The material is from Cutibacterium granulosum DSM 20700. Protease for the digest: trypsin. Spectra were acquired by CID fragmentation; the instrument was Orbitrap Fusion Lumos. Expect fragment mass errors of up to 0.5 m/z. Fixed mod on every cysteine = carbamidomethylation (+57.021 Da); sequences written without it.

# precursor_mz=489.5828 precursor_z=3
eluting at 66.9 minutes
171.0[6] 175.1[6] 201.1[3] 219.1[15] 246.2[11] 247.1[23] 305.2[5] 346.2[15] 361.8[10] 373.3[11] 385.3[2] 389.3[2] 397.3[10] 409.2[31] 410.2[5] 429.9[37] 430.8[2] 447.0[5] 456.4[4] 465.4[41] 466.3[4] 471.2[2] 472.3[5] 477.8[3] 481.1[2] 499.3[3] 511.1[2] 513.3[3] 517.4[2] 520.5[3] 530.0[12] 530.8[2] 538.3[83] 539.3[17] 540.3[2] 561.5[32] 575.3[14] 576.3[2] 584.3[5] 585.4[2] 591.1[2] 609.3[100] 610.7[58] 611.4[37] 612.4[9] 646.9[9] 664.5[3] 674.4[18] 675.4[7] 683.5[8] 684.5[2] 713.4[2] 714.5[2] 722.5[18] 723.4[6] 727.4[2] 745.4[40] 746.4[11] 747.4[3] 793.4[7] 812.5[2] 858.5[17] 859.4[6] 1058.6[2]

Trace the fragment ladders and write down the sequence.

Neutral precursor mass: 1465.727 Da, from m/z 489.5828 at charge 3+.

With water plus a proton (19.018) as the starting point, the y ladder from the C-terminus reads:
y1 175.1: +156.1 = R
y2 246.2: +71.1 = A
y3 409.2: +163.0 = Y
y4 538.3: +129.1 = E
y5 609.3: +71.0 = A
y6 722.5: +113.2 = L/I
y7 793.4: +70.9 = A
From the last y ion to the whole peptide (MH+): 673.3 = residues left unassigned

Here is the b series, read from the N-terminus and starting from a proton (1.007):
b2 247.1: +246.1 = possibly D + M, or F + V, or M(+15.99) + V
b3 346.2: +99.1 = V
b 575.3: +229.1 = possibly D + N, or K/Q + T
b 674.4: +99.1 = V
b 745.4: +71.0 = A
b 858.5: +113.1 = L/I
b 1058.6: +200.1 = possibly A + E, or L/I + S, or T + V
From the final b ion to the whole peptide (MH+ minus water): 390.1 = residues left unassigned

What the steps support is <gap 246.1>V<gap 229.1>VALAEYAR; they leave the rest open. Each L may be isoleucine.

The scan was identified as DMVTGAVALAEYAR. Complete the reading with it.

DM accounts for the 246.1 gap (calc. 246.067).
TGA accounts for the 229.1 gap (calc. 229.106).
The whole peptide comes to 1465.724 Da, against 1465.727 measured.

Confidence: secure
Annotated peaks: 175.1 = y1; 246.2 = y2; 409.2 = y3; 538.3 = y4; 609.3 = y5; 305.2 = y5^2; 722.5 = y6; 361.8 = y6^2; 793.4 = y7; 397.3 = y7^2; 447.0 = y8^2; 561.5 = y11^2; 247.1 = b2; 346.2 = b3; 575.3 = b6; 674.4 = b7; 745.4 = b8; 373.3 = b8^2; 858.5 = b9; 429.9 = b9^2; 465.4 = b10^2; 1058.6 = b11; 530.0 = b11^2; 646.9 = b13^2; 727.4 = b8-H2O; 219.1 = a2; 410.2 = y3 isotope; 539.3 = y4 isotope; 576.3 = b6 isotope; 675.4 = b7 isotope; 723.4 = y6 isotope; 746.4 = b8 isotope; 859.4 = b9 isotope